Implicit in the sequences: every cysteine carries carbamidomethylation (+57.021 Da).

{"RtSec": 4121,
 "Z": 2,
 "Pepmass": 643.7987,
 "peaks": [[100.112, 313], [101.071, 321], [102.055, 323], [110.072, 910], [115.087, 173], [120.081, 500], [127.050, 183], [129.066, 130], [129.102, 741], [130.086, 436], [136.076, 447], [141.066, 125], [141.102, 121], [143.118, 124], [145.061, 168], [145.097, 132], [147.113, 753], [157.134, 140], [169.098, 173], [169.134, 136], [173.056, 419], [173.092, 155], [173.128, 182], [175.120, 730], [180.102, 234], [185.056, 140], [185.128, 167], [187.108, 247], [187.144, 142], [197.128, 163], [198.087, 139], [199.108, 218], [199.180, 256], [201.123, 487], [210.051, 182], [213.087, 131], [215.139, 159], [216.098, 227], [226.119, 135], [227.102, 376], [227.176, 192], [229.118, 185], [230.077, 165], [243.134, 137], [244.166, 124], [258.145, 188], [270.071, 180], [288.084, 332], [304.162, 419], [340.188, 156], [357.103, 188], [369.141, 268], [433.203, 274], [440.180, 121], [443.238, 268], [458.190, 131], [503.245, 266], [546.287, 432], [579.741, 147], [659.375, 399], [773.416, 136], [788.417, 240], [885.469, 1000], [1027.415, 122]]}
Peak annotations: E immonium = 102.055, a(2) = 145.061, b(2) = 173.056, y(1) = 175.120, b(3)-H2O = 270.071, b(3) = 288.084, y(2) = 304.162, internal PEL = 340.188, y(3) = 433.203, y(7)^2 = 443.238, y(4) = 546.287, y(5) = 659.375, y(6) = 788.417, y(7) = 885.469
ID: DGDNPELLEER (almost certain)
Calculated mass: 1285.5786 Da; Precursor error: +3.3 ppm; Share of listed intensity explained: 31%; Backbone bonds with an ion: 9 of 10; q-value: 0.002; Protein's organism: Caenorhabditis elegans; Observed mass: 1285.583 Da

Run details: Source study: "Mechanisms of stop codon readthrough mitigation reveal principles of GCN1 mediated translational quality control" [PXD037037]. Organisms in this study: Caenorhabditis elegans and Homo sapiens. Enzyme: trypsin. Mass spectrometer Q Exactive HF, fragmentation HCD.